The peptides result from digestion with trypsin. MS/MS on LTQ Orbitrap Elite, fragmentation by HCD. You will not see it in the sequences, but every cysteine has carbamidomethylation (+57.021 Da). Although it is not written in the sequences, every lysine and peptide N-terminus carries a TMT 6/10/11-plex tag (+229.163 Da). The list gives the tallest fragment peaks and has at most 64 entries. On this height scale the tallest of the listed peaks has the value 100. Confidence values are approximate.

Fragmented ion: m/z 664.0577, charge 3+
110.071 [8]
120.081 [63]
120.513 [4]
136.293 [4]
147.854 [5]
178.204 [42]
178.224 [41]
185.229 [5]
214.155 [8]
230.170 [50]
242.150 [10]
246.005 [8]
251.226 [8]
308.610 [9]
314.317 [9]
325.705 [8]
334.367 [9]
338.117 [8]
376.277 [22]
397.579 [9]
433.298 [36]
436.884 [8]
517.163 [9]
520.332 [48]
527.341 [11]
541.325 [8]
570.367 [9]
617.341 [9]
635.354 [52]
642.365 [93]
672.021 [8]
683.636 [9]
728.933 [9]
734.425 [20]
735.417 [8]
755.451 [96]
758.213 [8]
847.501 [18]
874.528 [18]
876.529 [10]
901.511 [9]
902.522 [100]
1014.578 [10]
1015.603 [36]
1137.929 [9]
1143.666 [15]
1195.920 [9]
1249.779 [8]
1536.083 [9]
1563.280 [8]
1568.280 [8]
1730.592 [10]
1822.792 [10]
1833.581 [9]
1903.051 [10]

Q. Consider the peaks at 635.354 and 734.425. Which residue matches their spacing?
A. The residue mass of valine (V) is 99.068, which matches the gap of 99.071.

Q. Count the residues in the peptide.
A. 14 residues long.

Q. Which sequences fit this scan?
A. PVTDLFLQLVDSGK, 99%

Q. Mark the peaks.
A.
376.28 → y1+ +K
433.30 → y2+ +G
520.33 → y3+ +S
635.35 → y4+ +D
734.43 → y5+ +V
847.50 → y6+ +L
527.34 → b3+ +PVT
642.37 → b4+ +D
755.45 → b5+ +L
902.52 → b6+ +F
1015.60 → b7+ +L
1143.67 → b8+ +Q
617.34 → y4-H2O+
874.53 → a6+
214.16 → int(LQ-CO)
242.15 → int(LQ)
120.08 → F immonium
230.17 → intact tag